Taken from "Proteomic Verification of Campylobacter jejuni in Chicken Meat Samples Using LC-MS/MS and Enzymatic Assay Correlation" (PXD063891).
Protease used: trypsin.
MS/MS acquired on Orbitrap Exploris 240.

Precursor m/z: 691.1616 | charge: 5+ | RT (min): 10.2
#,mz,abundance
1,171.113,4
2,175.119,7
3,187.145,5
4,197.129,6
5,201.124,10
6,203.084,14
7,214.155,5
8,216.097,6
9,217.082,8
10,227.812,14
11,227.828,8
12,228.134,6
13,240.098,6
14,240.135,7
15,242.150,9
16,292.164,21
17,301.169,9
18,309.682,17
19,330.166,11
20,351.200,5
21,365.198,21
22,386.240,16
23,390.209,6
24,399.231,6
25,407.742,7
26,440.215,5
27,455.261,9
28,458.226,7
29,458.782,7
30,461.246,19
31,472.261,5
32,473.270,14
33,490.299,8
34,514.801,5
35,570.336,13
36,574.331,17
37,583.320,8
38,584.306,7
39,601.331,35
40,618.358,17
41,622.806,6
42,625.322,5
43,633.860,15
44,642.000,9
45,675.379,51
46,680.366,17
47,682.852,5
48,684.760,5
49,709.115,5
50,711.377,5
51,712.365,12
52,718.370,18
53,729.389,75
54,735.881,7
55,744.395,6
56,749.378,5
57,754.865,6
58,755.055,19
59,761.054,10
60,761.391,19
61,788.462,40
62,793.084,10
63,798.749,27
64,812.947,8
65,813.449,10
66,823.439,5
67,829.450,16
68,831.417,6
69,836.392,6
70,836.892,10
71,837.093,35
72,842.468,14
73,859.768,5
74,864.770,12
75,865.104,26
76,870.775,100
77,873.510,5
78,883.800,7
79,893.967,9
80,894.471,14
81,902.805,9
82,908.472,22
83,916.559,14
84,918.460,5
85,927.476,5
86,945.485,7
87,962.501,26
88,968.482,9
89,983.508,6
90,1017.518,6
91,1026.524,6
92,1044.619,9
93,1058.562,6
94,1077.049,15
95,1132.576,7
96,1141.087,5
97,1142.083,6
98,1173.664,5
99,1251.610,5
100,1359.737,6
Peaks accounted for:
y1 +R	175.119
y3 +SQ	390.209
y4 +A	461.246
y5 +L	574.331
y6 +T	675.379
y7 +L	788.462
y8 +K	916.559
y8++	458.782
y9 +Q	1044.619
y10 +E	1173.664
y12 +GE	1359.737
y12++	680.366
y13++ +Q	744.395
y15++ +GL	829.450
y16++ +E	893.967
y17++ +H	962.501
y17+++	642.000
y18++ +Q	1026.524
y19++ +T	1077.049
y19+++	718.370
y20++ +Q	1141.087
y20+++	761.054
y21+++ +L	798.749
y22+++ +D	837.093
y23+++ +T	870.775
y24+++ +I	908.472
b4	386.240
b5 +S	473.270
b6 +Q	601.331
b6++	301.169
b7 +Q	729.389
b7++	365.198
b8 +I	842.468
b9++ +T	472.261
b10 +D	1058.562
y13-NH3++	735.881
y18-H2O++	1017.518
y20-NH3++	1132.576
b5-H2O	455.261
b5-H2O++	228.134
b6-H2O	583.320
b6-NH3	584.306
b6-H2O++	292.164
b7-H2O	711.377
b7-NH3	712.365
int. GL	171.113
int. LS	201.124
int. QI-CO	214.155
int. SQ	216.097
int. TD	217.082
int. QI	242.150
int. ITD	330.166
int. QITD	458.226
y20+++ isotope	761.391
y16++ isotope	894.471
Ranking:
  KSGLSQQITDLQTQHEGLQGEEQKLTLASQR - 99%
Modified residues: none
Error: +0.4 ppm
Bond coverage: 24 of 30
Observed mass: 3450.772 Da